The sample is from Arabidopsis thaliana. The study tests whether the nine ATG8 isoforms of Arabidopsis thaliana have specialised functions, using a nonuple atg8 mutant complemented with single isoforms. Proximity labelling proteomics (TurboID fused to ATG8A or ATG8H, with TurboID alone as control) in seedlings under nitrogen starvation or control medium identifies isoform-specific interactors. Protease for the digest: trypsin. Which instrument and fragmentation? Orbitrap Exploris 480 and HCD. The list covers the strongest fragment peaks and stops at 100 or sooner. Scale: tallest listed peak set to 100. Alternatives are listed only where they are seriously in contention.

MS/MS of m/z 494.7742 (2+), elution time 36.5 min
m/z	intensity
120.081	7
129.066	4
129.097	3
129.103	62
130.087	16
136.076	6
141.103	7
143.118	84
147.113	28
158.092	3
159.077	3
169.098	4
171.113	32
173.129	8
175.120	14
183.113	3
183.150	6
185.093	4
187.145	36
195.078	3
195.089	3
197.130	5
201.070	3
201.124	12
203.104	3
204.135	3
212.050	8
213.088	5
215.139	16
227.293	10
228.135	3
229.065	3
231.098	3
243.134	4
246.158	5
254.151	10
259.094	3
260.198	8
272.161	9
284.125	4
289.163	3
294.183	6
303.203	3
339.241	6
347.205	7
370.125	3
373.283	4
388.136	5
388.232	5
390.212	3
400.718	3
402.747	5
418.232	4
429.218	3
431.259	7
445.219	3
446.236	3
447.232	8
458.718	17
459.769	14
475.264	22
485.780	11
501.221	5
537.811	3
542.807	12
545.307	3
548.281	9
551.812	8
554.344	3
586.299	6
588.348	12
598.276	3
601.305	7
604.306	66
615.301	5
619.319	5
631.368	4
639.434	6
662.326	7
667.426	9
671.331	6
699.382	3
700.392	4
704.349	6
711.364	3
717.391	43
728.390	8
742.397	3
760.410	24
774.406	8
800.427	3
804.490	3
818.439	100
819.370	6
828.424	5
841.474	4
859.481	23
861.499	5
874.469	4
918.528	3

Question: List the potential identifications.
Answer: AVTLEQTAR
Match confidence: 99%
Competing matches: -

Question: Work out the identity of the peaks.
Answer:
m/z 818.439: y7
m/z 143.118: a2
m/z 604.306: y5
m/z 717.391: y6
m/z 171.113: b2
m/z 475.264: y4
m/z 175.120: y1
m/z 254.151: b3-18
m/z 272.161: b3
m/z 347.205: y3
m/z 586.299: y5-18
m/z 246.158: y2
m/z 400.718: y7-18^2
m/z 800.427: y7-18
m/z 699.382: y6-18
m/z 158.092: y1-17

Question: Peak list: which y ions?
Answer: y1, y2, y3, y4, y5, y6 and y7.